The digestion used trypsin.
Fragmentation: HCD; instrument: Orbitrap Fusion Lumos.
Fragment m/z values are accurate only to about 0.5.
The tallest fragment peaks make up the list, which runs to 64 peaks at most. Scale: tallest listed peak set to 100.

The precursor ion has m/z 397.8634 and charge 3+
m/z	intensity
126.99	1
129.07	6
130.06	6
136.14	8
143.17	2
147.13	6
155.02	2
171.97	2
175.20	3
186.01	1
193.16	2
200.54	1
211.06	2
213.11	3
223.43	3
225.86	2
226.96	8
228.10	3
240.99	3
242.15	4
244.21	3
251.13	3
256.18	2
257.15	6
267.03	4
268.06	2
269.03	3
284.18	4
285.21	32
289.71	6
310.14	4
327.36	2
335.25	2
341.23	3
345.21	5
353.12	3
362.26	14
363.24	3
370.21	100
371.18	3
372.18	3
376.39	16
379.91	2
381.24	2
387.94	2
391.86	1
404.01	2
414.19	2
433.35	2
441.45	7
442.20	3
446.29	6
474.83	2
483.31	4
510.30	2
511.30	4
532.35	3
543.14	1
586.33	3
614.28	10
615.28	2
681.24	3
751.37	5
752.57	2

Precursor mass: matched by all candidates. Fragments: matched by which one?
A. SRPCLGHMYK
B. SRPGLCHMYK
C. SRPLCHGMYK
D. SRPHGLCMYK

B
Count the b and y ions that match: 10 for A, 13 for B, 9 for C and 9 for D.

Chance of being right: 99%
Peaks accounted for: 129.07 = y1-H2O, 136.14 = immonium Y, 147.13 = y1, 244.21 = b2, 310.14 = y2, 370.21 = a4, 376.39 = b7²⁺, 511.30 = b5, 614.28 = b6, 615.28 = b6 iso1, 681.24 = y5, 751.37 = b7, 752.57 = b7 iso1